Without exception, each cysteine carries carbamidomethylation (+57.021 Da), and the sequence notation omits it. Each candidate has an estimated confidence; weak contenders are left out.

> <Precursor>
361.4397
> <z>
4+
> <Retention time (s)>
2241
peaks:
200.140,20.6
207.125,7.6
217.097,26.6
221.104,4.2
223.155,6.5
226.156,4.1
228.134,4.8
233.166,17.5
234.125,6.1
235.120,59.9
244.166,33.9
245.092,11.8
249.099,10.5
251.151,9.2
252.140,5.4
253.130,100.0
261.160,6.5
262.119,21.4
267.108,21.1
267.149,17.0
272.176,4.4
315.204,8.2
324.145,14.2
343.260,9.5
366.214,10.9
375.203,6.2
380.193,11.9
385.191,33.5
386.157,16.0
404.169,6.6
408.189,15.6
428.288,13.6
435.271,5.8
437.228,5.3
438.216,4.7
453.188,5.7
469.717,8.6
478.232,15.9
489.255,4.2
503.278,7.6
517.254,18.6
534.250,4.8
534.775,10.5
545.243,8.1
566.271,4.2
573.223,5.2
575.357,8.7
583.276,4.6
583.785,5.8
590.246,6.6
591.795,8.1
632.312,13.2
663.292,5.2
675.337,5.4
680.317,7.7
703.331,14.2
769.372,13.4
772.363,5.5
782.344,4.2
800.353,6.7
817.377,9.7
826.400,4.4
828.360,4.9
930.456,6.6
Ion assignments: 253.130 y2 +PH, 366.214 y3 +L, 503.278 y4 +H, 252.140 y4(2+), 632.312 y5 +E, 769.372 y6 +H, 385.191 y6(2+), 478.232 y7(2+) +W, 534.775 y8(2+) +L, 591.795 y9(2+) +N, 261.160 b2 +LF, 375.203 b3 +N, 235.120 y2-H2O, 583.276 y9-NH3(2+), 233.166 a2, 380.193 internal EHL, 386.157 internal HEH-H2O, 404.169 internal HEH, 437.228 internal LWH, 453.188 internal WHE, 517.254 internal HEHL, 566.271 internal LWHE, 590.246 internal WHEH
Leading candidate: LFNLWHEHLPH
Probability correct: 99%
Mods: none
Precursor error: +2.9 ppm
Bonds covered: 8 of 10
Observed mass: 1441.730 Da
Order not shown by the fragments: L1-F2, P10-H11

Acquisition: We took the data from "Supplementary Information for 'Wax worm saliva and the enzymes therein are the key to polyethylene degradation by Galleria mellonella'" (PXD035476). Material from Galleria mellonella was analysed. The study asks whether wax worm (Galleria mellonella larva) saliva and its enzymes oxidize and depolymerize polyethylene. Saliva proteins were profiled by shotgun proteomics, and fractions from size exclusion and ion exchange chromatography were analysed to narrow down candidate oxidases. Sample conditions: material: saliva; time: larva; medium: beeswax. The protein sample was treated with trypsin for digestion. Instrument: Q Exactive HF.